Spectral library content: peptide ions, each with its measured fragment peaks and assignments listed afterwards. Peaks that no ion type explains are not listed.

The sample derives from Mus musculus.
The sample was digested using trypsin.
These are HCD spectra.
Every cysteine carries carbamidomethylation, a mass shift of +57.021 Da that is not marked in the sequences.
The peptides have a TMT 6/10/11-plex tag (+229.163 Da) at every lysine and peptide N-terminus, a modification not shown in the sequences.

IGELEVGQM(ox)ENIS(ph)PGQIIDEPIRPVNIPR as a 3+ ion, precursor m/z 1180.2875
101.072 -> 85 <immonium Q>
112.088 -> 130 <immonium R-NH3>
175.120 -> 283 <y1>
230.171 -> 999 <whole tag>
255.146 -> 262 <y2-NH3>
272.172 -> 278 <y2>
283.141 -> 143 <int PGQ>
311.172 -> 127 <int PVN>
315.260 -> 290 <a1>
343.255 -> 287 <b1>
400.276 -> 132 <b2>
501.325 -> 136 <a3>
529.320 -> 385 <b3>
531.334 -> 451 <y9++>
586.853 -> 176 <y10-H2O++>
595.855 -> 704 <y10++>
614.409 -> 77 <a4>
642.404 -> 224 <b4>
695.422 -> 370 <y6>
743.450 -> 99 <a5>
771.448 -> 465 <b5>
870.514 -> 289 <b6>
907.521 -> 218 <y16++>
927.539 -> 128 <b7>
1044.638 -> 129 <y9-NH3>
1045.638 -> 145 <y9-NH3 isotope>
1055.598 -> 184 <b8>
1173.683 -> 100 <y10-NH3>
1190.709 -> 144 <y10>
1381.713 -> 79 <b11-CH4SO>
Assignment confidence: 0.99